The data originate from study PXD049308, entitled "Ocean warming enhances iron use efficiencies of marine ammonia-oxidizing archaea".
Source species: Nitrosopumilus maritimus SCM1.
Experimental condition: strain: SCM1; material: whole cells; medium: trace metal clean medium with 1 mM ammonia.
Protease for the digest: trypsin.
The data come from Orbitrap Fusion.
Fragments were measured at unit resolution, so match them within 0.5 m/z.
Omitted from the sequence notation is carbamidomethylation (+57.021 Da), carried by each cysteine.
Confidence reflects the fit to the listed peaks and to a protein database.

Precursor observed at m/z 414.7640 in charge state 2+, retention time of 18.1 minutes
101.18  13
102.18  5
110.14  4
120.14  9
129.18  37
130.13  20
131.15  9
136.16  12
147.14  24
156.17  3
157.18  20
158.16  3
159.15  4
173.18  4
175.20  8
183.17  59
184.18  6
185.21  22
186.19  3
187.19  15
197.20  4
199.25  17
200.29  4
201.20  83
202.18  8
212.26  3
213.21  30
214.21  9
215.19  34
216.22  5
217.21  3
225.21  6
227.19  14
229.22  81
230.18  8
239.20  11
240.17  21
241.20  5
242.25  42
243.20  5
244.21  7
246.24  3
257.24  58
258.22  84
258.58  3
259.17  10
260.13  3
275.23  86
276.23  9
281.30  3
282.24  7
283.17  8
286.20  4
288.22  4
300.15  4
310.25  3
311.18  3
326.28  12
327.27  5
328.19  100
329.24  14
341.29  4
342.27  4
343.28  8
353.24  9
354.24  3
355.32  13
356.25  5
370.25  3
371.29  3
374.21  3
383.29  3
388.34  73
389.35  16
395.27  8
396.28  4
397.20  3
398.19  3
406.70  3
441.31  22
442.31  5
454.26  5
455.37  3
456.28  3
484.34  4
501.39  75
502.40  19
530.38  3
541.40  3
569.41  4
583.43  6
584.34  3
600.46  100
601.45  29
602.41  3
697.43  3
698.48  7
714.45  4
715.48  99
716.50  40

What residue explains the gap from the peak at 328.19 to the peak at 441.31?
The gap equals 113.12 and corresponds to leucine or isoleucine (L/I), which has a residue mass of 113.08.

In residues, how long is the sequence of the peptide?
It contains 7 residues.

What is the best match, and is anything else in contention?
LDVLIQK
Probability: 0.99
Competing matches: none

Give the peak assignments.
328.19 b3, 600.46 y5, 715.48 y6, 275.23 y2, 201.20 a2, 229.22 b2, 501.39 y4, 388.34 y3, 257.24 y2-18, 716.50 y6 13C, 129.18 y1-18, 601.45 y5 13C, 147.14 y1, 441.31 b4, 502.40 y4 13C, 389.35 y3 13C, 698.48 y6-17, 583.43 y5-17, 442.31 b4 13C, 484.34 y4-17, 310.25 b3-18, 371.29 y3-17, 584.34 y5-17 13C, 370.25 y3-18, 697.43 y6-18

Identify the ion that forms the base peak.
What appears at m/z 328.19 is b3, namely the first 3 residues (LDV), charge 1+.

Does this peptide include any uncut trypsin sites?
No missed sites.